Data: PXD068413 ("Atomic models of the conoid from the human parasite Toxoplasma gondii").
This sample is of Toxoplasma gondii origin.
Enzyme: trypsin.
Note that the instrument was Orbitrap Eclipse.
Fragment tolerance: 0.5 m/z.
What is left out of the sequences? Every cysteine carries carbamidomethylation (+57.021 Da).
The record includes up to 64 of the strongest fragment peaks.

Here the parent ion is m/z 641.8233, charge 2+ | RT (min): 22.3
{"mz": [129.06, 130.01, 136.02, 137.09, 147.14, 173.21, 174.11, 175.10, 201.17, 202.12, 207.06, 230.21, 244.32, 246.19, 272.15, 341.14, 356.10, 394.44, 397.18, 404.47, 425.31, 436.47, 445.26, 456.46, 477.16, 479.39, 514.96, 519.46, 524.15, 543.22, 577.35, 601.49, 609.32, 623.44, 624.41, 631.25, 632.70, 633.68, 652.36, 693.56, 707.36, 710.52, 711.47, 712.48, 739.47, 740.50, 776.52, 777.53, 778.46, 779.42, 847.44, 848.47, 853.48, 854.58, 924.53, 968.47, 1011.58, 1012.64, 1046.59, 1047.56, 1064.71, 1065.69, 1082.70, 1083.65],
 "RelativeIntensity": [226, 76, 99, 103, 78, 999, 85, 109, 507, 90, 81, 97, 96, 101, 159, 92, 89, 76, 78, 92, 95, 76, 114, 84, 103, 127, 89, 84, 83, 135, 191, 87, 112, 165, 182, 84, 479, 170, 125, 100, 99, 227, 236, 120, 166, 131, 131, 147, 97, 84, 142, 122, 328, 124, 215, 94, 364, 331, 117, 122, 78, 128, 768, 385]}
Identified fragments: 173.21 (a2); 175.10 (y1); 201.17 (b2); 244.32 (a3); 246.19 (y2); 272.15 (b3); 631.25 (b7); 632.70 (parent-H2O 2+); 652.36 (y6); 739.47 (y7); 853.48 (y8); 854.58 (y8 iso1); 924.53 (y9); 1011.58 (y10); 1064.71 (y11-H2O); 1082.70 (y11); 1083.65 (y11 iso1)
Peptide: TVASANSTFSAAR (0.99)
Calculated monoisotopic mass: 1281.6313 Da; Error: +0.6 ppm; Explained intensity: 47%; Cleavages seen: 8 of 12; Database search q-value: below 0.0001; Source protein: Protein FAM98A (TGME49_293230, A0A125YK91); Organism: Toxoplasma gondii; Precursor neutral mass: 1281.632 Da; Order not fixed by the main ion series: T1-V2, T8-A11